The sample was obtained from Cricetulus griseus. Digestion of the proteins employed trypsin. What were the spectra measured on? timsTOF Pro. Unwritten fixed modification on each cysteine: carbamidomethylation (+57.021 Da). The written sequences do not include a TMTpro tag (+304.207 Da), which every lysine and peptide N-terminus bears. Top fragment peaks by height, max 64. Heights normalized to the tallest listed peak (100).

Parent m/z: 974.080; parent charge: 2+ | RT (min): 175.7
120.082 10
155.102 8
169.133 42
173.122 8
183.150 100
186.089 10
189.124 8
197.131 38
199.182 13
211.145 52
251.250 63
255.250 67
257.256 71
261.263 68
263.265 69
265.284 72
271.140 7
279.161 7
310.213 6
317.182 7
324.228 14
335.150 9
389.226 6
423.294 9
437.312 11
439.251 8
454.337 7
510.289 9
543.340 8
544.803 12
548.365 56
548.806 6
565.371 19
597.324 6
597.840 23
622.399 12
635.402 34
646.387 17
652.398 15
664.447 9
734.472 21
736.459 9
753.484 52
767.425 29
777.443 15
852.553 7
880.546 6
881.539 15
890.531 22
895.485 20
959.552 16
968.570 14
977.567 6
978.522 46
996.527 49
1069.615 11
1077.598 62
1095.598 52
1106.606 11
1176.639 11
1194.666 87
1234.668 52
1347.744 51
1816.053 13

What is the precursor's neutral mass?
Result 1946.145 Da; calc: (m/z − 1.00728) × 2.

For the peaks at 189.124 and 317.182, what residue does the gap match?
The observed gap, 128.058, agrees with the residue mass of glutamine (Q), 128.059.

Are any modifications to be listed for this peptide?
No, nothing to report.

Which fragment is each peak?
y2 = 189.124, y3 = 317.182, y7 = 753.484, y8 = 852.553, b3 = 652.398, b4 = 767.425, b5 = 895.485, b6 = 996.527, b7 = 1095.598, b8 = 1194.666, b14 = 1816.053, y7-NH3 = 736.459, b6-H2O = 978.522, b7-H2O = 1077.598, internal VPI = 310.213, internal PIL = 324.228, internal VPIL = 423.294, internal PILL = 437.312, internal PILLQ = 565.371

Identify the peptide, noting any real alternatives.
1) AYLDQTVVPILLQGL	secure, 99%

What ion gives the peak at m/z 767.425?
m/z 767.425 is due to b4, that is, the first 4 residues (AYLD), charge 1+.

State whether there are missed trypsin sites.
There are none.

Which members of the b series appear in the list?
b3, b4, b5, b6, b7, b8 and b14.

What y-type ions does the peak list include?
y2, y3, y7 and y8.